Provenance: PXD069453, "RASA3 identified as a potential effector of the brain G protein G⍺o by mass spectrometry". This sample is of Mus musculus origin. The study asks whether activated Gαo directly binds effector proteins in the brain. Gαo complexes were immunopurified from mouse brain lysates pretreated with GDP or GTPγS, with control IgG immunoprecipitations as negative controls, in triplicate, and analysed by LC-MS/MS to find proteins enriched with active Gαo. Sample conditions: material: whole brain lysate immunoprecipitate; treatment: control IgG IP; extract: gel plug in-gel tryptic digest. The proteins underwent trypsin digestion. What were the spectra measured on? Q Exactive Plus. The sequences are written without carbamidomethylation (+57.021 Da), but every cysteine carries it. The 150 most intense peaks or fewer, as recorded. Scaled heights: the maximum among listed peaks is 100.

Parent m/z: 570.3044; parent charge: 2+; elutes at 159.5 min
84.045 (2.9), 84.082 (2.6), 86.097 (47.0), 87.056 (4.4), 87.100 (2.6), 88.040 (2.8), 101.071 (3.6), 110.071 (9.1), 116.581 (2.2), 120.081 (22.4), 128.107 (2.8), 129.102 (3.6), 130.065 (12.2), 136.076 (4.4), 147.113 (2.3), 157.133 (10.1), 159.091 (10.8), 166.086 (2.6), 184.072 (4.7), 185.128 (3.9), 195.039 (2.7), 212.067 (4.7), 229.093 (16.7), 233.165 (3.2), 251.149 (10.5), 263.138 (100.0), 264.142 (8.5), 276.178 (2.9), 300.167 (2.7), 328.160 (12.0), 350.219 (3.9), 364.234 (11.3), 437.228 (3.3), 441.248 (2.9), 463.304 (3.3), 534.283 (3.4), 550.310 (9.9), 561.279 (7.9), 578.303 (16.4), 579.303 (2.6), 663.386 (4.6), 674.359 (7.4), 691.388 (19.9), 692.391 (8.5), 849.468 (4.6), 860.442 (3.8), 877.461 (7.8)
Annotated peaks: 263.138 = y(2), 86.097 = immonium L/I, 120.081 = immonium F, 691.388 = b(6), 229.093 = b(2), 578.303 = b(5), 328.160 = b(3), 364.234 = int(LHL), 159.091 = immonium W, 251.149 = int(LH), 550.310 = a(5), 110.071 = immonium H, 692.391 = b(6)+i, 264.142 = y(2)+i, 561.279 = b(5)-NH3, 877.461 = b(7), 674.359 = b(6)-NH3, 212.067 = b(2)-NH3, 849.468 = a(7), 87.056 = a(1), 350.219 = int(VLH), 860.442 = b(7)-NH3, 534.283 = int(HLWP), 463.304 = int(VLHL), 437.228 = int(HLW), 441.248 = b(4), 300.167 = a(3), 166.086 = y(1), 579.303 = b(5)+i, 87.100 = immonium L/I+i
Candidate peptides:
1) NNVLHLWPF	near certain, 99%
Modified residues: none
Precursor error: +1.7 ppm
Share of listed intensity explained: 84%
Bonds covered: 7 of 8
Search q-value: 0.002
Precursor neutral mass: 1138.594 Da